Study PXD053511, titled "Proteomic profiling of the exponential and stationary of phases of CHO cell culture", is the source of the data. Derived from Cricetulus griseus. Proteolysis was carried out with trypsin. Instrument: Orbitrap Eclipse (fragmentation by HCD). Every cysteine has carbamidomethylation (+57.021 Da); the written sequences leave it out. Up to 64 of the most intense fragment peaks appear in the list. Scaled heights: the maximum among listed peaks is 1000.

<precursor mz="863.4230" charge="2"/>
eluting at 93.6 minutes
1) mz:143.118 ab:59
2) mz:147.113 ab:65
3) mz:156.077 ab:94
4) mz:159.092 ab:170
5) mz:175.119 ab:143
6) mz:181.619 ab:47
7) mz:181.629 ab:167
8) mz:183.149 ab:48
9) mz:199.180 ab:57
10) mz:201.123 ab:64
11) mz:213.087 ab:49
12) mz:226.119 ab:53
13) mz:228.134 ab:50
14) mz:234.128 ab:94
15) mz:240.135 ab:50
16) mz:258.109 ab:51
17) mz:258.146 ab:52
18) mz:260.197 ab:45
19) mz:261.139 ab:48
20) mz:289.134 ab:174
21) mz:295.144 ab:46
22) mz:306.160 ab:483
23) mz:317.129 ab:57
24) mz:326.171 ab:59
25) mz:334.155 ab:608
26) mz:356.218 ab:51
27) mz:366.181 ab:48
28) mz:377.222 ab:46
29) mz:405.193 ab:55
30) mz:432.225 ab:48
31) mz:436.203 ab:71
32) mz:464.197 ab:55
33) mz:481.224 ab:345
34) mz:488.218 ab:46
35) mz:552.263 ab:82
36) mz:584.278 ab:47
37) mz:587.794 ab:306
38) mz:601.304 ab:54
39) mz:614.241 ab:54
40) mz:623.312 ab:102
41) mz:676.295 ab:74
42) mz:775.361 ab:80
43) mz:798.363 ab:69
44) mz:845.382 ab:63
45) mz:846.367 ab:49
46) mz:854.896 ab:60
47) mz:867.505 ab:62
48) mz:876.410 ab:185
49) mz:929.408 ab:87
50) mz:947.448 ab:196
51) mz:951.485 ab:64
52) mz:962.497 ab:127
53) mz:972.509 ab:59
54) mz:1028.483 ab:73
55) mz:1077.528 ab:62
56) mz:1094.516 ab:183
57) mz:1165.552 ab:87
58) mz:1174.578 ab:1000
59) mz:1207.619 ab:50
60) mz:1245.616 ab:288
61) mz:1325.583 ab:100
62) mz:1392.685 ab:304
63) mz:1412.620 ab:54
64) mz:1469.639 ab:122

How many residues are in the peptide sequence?
It contains 15 residues.

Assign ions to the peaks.
147.11: y1; 377.22: y3; 962.50: y9; 1077.53: y10; 1174.58: y11; 587.79: y11(2+); 1245.62: y12; 623.31: y12(2+); 1392.69: y13; 334.16: b2; 481.22: b3; 552.26: b4; 306.16: a2; 213.09: int PD; 258.11: int QE; 295.14: int FF; 366.18: int FFA; 614.24: int PDGSQE; 159.09: W immonium

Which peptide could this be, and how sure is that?
1. WFFAPDGSQEALMVK, 99%
Likely co-fragmented peptide: SGIGSCAFATVEDYLH (2+, m/z 863.89): 156.08: y1; 258.15: b3; 432.23: y3; 676.30: y5; 775.36: y6; 876.41: y7; 947.45: y8; 1094.52: y9; 1165.55: y10; 1325.58: y11; 1412.62: y12; 1469.64: y13